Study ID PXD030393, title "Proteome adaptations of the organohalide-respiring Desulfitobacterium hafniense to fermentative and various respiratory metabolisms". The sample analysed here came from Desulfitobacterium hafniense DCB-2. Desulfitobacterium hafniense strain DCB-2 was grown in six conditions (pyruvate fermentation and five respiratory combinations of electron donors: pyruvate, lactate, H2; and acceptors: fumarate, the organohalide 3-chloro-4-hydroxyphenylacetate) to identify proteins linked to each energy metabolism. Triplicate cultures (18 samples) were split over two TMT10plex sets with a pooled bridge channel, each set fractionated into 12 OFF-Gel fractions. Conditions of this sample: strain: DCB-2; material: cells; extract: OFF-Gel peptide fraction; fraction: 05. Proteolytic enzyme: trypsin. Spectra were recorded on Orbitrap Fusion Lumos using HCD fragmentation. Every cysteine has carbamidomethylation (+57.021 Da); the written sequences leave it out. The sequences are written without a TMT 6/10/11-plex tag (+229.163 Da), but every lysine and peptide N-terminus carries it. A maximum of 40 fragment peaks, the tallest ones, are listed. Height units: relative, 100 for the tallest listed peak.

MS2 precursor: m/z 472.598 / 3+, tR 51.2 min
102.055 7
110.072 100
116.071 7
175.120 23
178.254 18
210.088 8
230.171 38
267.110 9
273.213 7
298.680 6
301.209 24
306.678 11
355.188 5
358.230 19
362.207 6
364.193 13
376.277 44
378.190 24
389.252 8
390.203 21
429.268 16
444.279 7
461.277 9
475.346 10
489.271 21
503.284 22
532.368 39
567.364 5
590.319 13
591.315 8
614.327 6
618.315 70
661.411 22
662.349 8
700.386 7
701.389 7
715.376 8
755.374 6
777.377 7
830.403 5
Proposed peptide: CVEHEGVK, 99%
Modifications: only the fixed ones | Calculated monoisotopic mass: 1414.7644 Da | Explained intensity: 63% | Bond coverage: 7 of 7 | Cleavage: one end was not made by the enzyme | Stretches of unproven order: none
Peak identities: {"imm(E)": 102.055, "imm(H)": 110.072, "tag ion": 230.171, "int EH": 267.110, "a1": 362.207, "y1": 376.277, "b4 2+": 378.190, "b1": 390.203, "a2": 461.277, "y2": 475.346, "b2": 489.271, "y3": 532.368, "a3": 590.319, "b3": 618.315, "y4": 661.411, "b4": 755.374}